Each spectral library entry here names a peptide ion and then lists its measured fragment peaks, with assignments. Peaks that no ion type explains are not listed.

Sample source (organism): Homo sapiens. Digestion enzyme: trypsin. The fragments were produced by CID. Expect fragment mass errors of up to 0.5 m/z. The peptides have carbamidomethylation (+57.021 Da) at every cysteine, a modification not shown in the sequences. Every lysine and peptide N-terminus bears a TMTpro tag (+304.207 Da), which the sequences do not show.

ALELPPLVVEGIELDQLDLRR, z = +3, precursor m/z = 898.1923
376.36 [22] "b1"
400.98 [100] "y6++"
444.41 [38] "y3"
489.45 [14] "b2"
515.06 [16] "y8++"
569.61 [26] "b8++"
618.59 [55] "b3"
619.51 [15] "b3 13C"
664.70 [41] "y11++"
731.62 [99] "b4"
732.65 [31] "b4 13C"
782.56 [10] "y6-H2O"
800.61 [17] "y6"
801.68 [9] "y6 13C"
884.76 [11] "y15++"
981.64 [81] "y17++"
1038.73 [95] "b7"
1039.88 [9] "b7 13C"
1137.95 [20] "b8"
1139.03 [10] "b8 13C"
1237.09 [9] "b9"
1366.17 [12] "b10"
Est. probability: 99%

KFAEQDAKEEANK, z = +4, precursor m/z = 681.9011
451.45 [61] "y1"
565.32 [25] "y2"
611.35 [38] "b8+++"
636.51 [36] "y3"
654.37 [57] "b9+++"
664.68 [100] "b6++"
697.32 [60] "b10+++"
699.71 [80] "y7++ or b7++"
720.92 [44] "b11+++"
765.42 [30] "y4"
994.70 [23] "y12++"
Est. probability: 99%

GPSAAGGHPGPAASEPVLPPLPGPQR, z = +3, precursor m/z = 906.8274
470.48 [12] "b8++"
547.59 [17] "b10++"
554.47 [18] "y5"
555.33 [6] "y5 13C"
617.52 [11] "b4"
631.57 [16] "b12++"
667.12 [18] "b13++"
701.65 [14] "b14-H2O++ or y22+++"
710.82 [8] "b14++"
766.19 [31] "b15-H2O++"
775.19 [91] "b15++"
802.62 [16] "b7"
823.73 [8] "b16++"
861.68 [100] "y8"
862.68 [42] "y8 13C"
873.36 [36] "b17++"
911.65 [17] "a8"
920.72 [11] "b18-H2O++"
929.91 [81] "b18++"
939.71 [80] "b8"
940.65 [32] "b8 13C"
974.85 [8] "y9"
1052.01 [6] "y22++"
1170.93 [67] "y11"
1171.91 [46] "y11 13C"
1387.05 [11] "y13"
1780.33 [8] "y18"
1781.25 [8] "y18 13C"
Est. probability: 99%